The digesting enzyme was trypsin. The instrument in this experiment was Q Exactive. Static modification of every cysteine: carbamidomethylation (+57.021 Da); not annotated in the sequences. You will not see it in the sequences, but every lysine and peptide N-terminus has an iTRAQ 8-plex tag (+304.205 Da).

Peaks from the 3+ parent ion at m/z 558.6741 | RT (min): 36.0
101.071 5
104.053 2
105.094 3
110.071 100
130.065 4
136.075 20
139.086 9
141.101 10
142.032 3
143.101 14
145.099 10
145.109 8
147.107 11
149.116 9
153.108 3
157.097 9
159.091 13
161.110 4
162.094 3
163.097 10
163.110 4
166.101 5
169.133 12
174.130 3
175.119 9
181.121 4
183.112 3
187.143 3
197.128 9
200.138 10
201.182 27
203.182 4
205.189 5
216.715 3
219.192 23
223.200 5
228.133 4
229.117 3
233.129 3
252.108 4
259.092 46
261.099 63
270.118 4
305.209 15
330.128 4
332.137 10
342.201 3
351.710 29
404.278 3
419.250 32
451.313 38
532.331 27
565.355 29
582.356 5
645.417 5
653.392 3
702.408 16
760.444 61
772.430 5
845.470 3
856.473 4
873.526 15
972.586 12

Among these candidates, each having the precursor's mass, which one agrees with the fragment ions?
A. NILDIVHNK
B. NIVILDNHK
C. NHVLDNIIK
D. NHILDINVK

Answer: A

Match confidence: almost certain
Peak annotations:
y1: 451.313
y2: 565.355
y3: 702.408
y3^2: 351.710
b1: 419.250
b2: 532.331
b3: 645.417
b4: 760.444
b5: 873.526
b6: 972.586
internal-LD: 229.117
internal-HN: 252.108
internal-ILD: 342.201
immonium H: 110.071
intact tag: 305.209